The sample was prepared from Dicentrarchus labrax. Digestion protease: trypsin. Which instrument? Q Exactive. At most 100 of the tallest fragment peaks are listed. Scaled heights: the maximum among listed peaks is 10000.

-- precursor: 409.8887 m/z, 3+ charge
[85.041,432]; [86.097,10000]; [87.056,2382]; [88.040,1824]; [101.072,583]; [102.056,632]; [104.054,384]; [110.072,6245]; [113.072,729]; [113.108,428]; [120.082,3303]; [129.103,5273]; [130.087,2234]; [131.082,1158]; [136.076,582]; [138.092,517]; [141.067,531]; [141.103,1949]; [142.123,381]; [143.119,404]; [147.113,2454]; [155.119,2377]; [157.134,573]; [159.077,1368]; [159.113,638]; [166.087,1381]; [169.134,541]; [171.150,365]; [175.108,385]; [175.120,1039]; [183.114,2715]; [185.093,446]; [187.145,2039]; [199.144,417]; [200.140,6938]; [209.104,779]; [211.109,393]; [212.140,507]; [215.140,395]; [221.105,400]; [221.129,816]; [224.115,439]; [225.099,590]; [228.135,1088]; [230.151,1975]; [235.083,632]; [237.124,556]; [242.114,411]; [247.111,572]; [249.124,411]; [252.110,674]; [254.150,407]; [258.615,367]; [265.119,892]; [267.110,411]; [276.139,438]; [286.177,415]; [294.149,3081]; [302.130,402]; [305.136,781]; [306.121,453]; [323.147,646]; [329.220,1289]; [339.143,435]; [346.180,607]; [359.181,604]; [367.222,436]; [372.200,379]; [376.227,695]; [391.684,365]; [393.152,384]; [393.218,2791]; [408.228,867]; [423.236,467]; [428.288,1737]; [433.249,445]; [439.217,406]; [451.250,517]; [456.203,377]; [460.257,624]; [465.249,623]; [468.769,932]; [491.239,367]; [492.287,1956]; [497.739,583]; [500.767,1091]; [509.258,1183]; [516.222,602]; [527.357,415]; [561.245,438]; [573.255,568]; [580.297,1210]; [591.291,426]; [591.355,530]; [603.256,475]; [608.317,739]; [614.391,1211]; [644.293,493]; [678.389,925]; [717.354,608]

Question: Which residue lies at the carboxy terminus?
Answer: Lysine [K].

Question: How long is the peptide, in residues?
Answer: It contains 11 residues.

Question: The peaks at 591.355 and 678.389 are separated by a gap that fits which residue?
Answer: Delta = 87.034; match: serine (S) (residue mass 87.032).

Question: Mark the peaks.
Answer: 147.113 = y1+ +K; 294.149 = y2+ +M[+15.9949]; 393.218 = y3+ +V; 492.287 = y4+ +V; 591.355 = y5+ +V; 678.389 = y6+ +S; 408.228 = y7++ +H; 465.249 = y8++ +N; 500.767 = y9++ +A; 228.135 = b2+ +NL; 129.103 = y1-H2O+; 130.087 = y1-NH3+; 230.151 = y2-CH4SO+; 276.139 = y2-H2O+; 329.220 = y3-CH4SO+; 428.288 = y4-CH4SO+; 527.357 = y5-CH4SO+; 614.391 = y6-CH4SO+; 376.227 = y7-CH4SO++; 433.249 = y8-CH4SO++; 468.769 = y9-CH4SO++; 211.109 = b2-NH3+; 87.056 = a1+; 200.140 = a2+; 286.177 = int. SVV; 323.147 = int. ANH; 339.143 = int. NHS; 346.180 = int. VVM[+15.9949]; 423.236 = int. HSVV; 86.097 = imm(L/I); 104.054 = imm(M); 110.072 = imm(H)

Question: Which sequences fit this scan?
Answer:
1. NLANHSVVVM[+15.9949]K: 99%

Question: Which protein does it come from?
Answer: Putative protein-lysine deacylase ABHD14B (abhd14b, A0A8C4DBP6), residues 176 to 186.

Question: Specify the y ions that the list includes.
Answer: y1, y2, y3, y4, y5, y6, y7, y8 and y9.

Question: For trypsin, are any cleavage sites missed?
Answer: There are none.

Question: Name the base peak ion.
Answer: The signal at m/z 86.097 is annotated imm(L/I): the immonium ion of leucine or isoleucine.